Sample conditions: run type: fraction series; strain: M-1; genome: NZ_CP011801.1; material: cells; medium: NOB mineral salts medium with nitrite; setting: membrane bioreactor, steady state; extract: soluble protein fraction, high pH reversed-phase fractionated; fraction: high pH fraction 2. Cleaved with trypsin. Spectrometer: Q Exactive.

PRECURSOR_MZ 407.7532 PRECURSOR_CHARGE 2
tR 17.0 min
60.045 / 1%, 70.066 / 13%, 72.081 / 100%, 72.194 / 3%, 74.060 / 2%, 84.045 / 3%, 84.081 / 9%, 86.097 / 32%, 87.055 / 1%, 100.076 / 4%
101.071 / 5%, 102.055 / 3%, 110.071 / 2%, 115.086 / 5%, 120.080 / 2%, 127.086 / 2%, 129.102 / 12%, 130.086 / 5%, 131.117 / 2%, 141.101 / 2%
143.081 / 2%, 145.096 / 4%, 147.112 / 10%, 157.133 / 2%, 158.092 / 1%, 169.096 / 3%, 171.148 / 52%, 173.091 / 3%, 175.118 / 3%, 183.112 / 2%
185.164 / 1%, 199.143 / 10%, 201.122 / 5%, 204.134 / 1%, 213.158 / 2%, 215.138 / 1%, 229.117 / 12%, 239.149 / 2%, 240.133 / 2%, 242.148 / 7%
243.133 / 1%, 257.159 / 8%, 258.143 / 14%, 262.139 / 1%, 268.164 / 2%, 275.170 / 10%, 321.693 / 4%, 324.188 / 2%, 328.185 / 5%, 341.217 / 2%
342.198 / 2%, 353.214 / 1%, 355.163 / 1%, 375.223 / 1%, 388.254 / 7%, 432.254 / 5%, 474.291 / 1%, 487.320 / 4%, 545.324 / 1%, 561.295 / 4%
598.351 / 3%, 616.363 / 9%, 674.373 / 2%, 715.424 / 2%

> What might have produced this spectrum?
VVEVIQK (0.99)

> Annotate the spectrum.
147.112 -> y1 | 275.170 -> y2 | 388.254 -> y3 | 487.320 -> y4 | 616.363 -> y5 | 715.424 -> y6 | 199.143 -> b2 | 328.185 -> b3 | 129.102 -> y1-H2O | 130.086 -> y1-NH3 | 257.159 -> y2-H2O | 258.143 -> y2-NH3 | 598.351 -> y5-H2O | 171.148 -> a2 | 185.164 -> int VI-CO | 201.122 -> int VE-CO | 213.158 -> int VI | 229.117 -> int VE | 242.148 -> int IQ | 324.188 -> int EVI-H2O | 341.217 -> int VIQ | 342.198 -> int EVI | 72.081 -> immonium V | 84.045 -> immonium E-H2O | 84.081 -> immonium K-NH3 | 86.097 -> immonium L/I | 101.071 -> immonium Q | 102.055 -> immonium E

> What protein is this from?
Small ribosomal subunit protein uS17 (rpsQ, A0A0K2G9L5), residues 77 to 83.

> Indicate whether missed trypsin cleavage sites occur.
No missed sites.

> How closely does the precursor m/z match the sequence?
The calculated value is m/z 407.7553, and the resulting error is -5.1 ppm.

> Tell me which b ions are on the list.
b2 and b3.